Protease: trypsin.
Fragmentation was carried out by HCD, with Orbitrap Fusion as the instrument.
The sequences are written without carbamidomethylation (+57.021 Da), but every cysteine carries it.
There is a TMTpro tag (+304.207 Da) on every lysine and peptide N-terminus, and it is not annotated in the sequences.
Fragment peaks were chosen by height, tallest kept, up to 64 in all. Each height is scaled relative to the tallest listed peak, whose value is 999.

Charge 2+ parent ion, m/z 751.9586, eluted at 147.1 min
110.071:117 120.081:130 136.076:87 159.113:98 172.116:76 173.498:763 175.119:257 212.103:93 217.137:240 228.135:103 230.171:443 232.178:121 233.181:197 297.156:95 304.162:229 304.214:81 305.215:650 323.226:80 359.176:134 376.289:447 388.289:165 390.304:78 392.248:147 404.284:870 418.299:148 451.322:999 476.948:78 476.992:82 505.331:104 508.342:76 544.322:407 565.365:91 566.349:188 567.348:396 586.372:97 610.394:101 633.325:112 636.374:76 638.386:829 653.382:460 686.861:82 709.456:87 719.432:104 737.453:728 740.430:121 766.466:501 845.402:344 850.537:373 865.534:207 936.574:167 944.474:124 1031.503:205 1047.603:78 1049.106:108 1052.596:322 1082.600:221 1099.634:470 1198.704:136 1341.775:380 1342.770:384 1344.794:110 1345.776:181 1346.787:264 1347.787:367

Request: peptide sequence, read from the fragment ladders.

With m/z 751.9586 and charge 2+, the precursor has a neutral mass of 1501.903 Da.

With water plus a proton (19.018) as the starting point, the y ladder from the C-terminus reads:
y1 451.322: +432.304 = K(+304.21)
y2 566.349: +115.027 = D
y3 653.382: +87.033 = S
y4 766.466: +113.084 = L/I
y5 865.534: +99.068 = V
y6 936.574: +71.040 = A
y7 1099.634: +163.060 = Y
Delta mass, final y ion to intact peptide (MH+): 403.28 = V with the terminal +304.21

b ladder from the N-terminus, baseline proton = 1.007:
b1 404.284: +403.277 = V with the terminal +304.21
b2 567.348: +163.064 = Y
b3 638.386: +71.038 = A
b4 737.453: +99.067 = V
b5 850.537: +113.084 = L/I
b7 1052.596: +202.059 = possibly A + M, or D + S
How far from the last b ion to MH+ minus water? 432.30 = K(+304.21)

The matched sequence, VYAVLSDK, has a theoretical mass of 1501.900 Da. Telling L from I takes more than these masses.

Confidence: confident, 99%
What each peak is:
  136.076 immonium Y
  305.215 tag ion
  376.289 a1+
  404.284 b1+
  451.322 y1+
  566.349 y2+
  567.348 b2+
  610.394 a3+
  638.386 b3+
  653.382 y3+
  709.456 a4+
  737.453 b4+
  766.466 y4+
  850.537 b5+
  865.534 y5+
  936.574 y6+
  1052.596 b7+
  1082.600 y7-NH3+
  1099.634 y7+